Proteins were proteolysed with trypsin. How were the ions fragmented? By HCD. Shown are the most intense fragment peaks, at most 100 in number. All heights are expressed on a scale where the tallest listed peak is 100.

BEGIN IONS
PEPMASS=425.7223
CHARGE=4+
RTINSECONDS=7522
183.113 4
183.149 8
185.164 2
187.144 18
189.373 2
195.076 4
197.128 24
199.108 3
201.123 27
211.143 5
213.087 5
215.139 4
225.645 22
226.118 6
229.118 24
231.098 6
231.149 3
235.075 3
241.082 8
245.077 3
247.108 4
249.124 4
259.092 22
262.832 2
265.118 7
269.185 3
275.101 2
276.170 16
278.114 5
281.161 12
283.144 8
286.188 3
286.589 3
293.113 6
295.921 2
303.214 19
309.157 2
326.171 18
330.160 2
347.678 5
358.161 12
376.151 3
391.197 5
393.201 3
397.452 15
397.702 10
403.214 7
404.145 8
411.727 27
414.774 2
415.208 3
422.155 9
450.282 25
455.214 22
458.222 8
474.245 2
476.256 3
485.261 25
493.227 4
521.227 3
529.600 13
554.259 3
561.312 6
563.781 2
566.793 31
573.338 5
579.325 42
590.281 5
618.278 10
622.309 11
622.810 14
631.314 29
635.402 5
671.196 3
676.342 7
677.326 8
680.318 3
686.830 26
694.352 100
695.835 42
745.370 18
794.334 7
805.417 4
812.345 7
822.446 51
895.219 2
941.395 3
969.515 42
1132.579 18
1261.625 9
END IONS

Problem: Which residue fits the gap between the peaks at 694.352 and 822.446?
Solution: That is a gap of 128.094, so it matches lysine (K) (residue mass 128.095).

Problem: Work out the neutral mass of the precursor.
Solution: By the relation M = (m/z − 1.00728) × 4, M is 1698.860 Da.

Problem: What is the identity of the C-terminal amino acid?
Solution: Arginine, symbol R.

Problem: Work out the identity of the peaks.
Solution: {"303.214": "y2+ +KR", "450.282": "y3+ +F", "225.645": "y3++", "579.325": "y4+ +E", "694.352": "y5+ +D", "347.678": "y5++", "822.446": "y6+ +K", "411.727": "y6++", "969.515": "y7+ +F", "485.261": "y7++", "1132.579": "y8+ +Y", "566.793": "y8++", "1261.625": "y9+ +E", "631.314": "y9++", "695.835": "y10++ +E", "745.370": "y11++ +V", "529.600": "y12+++ +P", "397.452": "y12++++", "211.143": "b2+ +LP", "286.188": "y2-NH3+", "561.312": "y4-H2O+", "281.161": "y4-H2O++", "676.342": "y5-H2O+", "677.326": "y5-NH3+", "805.417": "y6-NH3+", "403.214": "y6-NH3++", "476.256": "y7-H2O++", "622.309": "y9-H2O++", "686.830": "y10-H2O++", "183.149": "a2+", "197.128": "internal PV", "201.123": "internal VE-CO", "229.118": "internal VE", "231.098": "internal EE-CO", "241.082": "internal EE-H2O", "245.077": "internal DE", "259.092": "internal EE", "265.118": "internal EY-CO", "275.101": "internal EY-H2O", "276.170": "internal FK", "293.113": "internal EY", "326.171": "internal PVE", "358.161": "internal VEE", "391.197": "internal FKD", "404.145": "internal EEY-H2O", "422.155": "internal EEY", "455.214": "internal PVEE", "521.227": "internal VEEY", "554.259": "internal YFKD", "618.278": "internal PVEEY", "397.702": "y12++++ isotope", "622.810": "y9-H2O++ isotope"}

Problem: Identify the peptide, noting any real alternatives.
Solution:
  LPVEEYFKDEFKR - 0.99